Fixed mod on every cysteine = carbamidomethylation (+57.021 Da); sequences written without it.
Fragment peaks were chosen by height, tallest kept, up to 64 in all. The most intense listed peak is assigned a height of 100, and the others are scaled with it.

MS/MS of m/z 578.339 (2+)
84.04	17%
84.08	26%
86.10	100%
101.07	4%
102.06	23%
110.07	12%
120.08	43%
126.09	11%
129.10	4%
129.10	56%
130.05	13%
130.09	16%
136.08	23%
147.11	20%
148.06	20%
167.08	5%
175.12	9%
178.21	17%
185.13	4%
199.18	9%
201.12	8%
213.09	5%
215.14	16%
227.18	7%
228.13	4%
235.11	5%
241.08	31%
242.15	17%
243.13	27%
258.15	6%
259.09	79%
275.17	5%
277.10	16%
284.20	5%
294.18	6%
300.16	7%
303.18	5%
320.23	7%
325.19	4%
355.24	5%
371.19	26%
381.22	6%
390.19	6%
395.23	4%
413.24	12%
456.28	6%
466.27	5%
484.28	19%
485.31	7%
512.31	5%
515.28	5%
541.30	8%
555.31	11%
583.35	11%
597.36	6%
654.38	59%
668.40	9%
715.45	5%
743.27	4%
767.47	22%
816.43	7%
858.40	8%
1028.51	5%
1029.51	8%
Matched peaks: imm L/I 86.10, b6+ 654.38, y1-H2O+ 129.10, imm K-NH3 84.08, b7+ 767.47, y1+ 147.11, b2+ 242.15, imm Q-NH3 84.04, y1-NH3+ 130.09, internal-ILN(+0.98)A 413.24, b5+ 583.35, internal-LN(+0.98)A 300.16, y2-NH3+ 258.15, y2+ 275.17, b3+ 355.24, imm Q 101.07
Call: (+42.01)-AKILN(+0.98)AINQK (very high, 99%)
Modified residues: acetylation on the N-terminus and deamidation on N5
Molecular formula: C51H90N14O16
Calculated monoisotopic mass: 1154.6659 Da
Precursor neutral mass: 1154.663 Da
Order taken from the database: A1-K2, L4-N5

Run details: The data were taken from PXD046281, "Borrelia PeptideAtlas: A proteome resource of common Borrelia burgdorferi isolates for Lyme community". Sample species: Borreliella burgdorferi. The sample: run type: fraction series; strain: B31-5A4; extract: total proteome, high pH reversed-phase fractionation; fraction: fraction 9.